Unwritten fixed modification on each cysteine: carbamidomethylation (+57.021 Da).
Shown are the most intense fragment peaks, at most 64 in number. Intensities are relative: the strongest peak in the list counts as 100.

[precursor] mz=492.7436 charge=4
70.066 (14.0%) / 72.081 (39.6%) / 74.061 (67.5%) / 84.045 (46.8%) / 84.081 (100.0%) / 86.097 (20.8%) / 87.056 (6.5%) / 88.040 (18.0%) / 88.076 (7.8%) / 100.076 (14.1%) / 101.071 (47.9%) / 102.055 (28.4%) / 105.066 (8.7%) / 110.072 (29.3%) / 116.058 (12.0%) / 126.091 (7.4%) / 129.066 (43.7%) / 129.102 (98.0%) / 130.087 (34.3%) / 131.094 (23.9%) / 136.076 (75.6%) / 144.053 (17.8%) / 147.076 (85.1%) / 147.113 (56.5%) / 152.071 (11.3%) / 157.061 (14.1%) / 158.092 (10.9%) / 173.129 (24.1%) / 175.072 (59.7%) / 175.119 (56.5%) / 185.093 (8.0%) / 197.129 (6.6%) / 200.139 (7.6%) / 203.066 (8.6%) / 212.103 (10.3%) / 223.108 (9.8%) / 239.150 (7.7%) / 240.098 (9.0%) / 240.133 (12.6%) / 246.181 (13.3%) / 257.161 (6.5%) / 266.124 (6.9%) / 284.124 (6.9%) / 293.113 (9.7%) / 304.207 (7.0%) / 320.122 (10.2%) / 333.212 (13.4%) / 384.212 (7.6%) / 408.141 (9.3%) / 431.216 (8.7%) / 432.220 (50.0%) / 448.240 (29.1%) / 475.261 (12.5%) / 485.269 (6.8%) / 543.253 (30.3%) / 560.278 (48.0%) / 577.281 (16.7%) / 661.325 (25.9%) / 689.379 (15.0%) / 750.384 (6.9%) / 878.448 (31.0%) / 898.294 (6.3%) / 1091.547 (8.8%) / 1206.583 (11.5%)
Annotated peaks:
ion	m/z
y1 +R	175.119
y3 +QE	432.220
y4 +Q	560.278
y5 +T	661.325
b2 +KQ	257.161
b4 +ID	485.269
b6 +QH	750.384
b7 +Q	878.448
b9 +VN	1091.547
b10 +D	1206.583
y1-NH3	158.092
y4-NH3	543.253
b2-H2O	239.150
b2-NH3	240.133
b7-NH3++	431.216
V immonium	72.081
T immonium	74.061
E-H2O immonium	84.045
K-NH3 immonium	84.081
L/I immonium	86.097
N immonium	87.056
D immonium	88.040
Q immonium	101.071
E immonium	102.055
H immonium	110.072
Sequence: KQIDQHQVNDTTQQER [0.99]
Mods: none; Formula: C79H130N28O31; Mass error: -0.2 ppm; Share of listed intensity explained: 47%; Bonds covered: 10 of 15; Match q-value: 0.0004; Source protein: Nuclear segregation protein BFR1 (BFR1, P38934); Position in protein: 39-54; Measured neutral mass: 1966.945 Da

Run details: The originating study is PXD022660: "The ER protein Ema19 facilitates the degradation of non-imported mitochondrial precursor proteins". Organisms in this study: Chlamydomonas reinhardtii and Saccharomyces cerevisiae. The sample: material: cell lysate; medium: full medium with 2% glucose; extract: GFP-Trap co-immunoprecipitation, on-bead tryptic digest. The digestion used trypsin. Which instrument? Q Exactive HF. Peaks come from MaxQuant's processed lists, in which most multiply charged fragments are given as 1+.